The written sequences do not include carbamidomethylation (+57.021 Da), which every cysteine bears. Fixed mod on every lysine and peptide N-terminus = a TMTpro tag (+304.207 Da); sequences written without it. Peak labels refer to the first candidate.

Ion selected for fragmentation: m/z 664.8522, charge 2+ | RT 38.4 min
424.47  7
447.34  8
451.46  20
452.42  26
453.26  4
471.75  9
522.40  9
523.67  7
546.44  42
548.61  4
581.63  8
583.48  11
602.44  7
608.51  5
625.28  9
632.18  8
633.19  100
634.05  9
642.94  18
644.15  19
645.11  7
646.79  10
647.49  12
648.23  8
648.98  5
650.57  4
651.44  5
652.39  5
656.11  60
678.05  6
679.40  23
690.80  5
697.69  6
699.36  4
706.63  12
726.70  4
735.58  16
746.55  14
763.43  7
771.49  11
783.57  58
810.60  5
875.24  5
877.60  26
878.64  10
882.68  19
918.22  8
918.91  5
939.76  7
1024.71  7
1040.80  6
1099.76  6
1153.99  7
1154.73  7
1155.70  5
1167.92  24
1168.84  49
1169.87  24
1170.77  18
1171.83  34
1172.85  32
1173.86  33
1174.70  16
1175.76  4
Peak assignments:
424.47 a1
447.34 y4
452.42 b1
453.26 b1+i
546.44 y5
583.48 b2
656.11 parent-H2O(2+)
746.55 y7
783.57 b4
877.60 y8
878.64 y8+i
882.68 b5
939.76 b6
1040.80 b7
1154.73 b8
1155.70 b8+i
Potential peptides:
  FMAEVGTNR	confident
Mods: only the fixed ones | Elemental formula: C51[13C]7H94N14[15N]2O17S | Monoisotopic mass: 1327.6879 Da | Error: +1.5 ppm | Explained intensity: 32% | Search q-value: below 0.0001 | Protein: Signal transducer and activator of transcription 6 (STAT6, P42226) | Protein's organism: Homo sapiens

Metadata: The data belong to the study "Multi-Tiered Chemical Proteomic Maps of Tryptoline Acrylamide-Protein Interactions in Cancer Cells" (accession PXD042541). organism=Homo sapiens. The sample: strain: Ramos; material: cells. The proteins underwent trypsin digestion. These are CID spectra. Fragment tolerance: 0.5 m/z.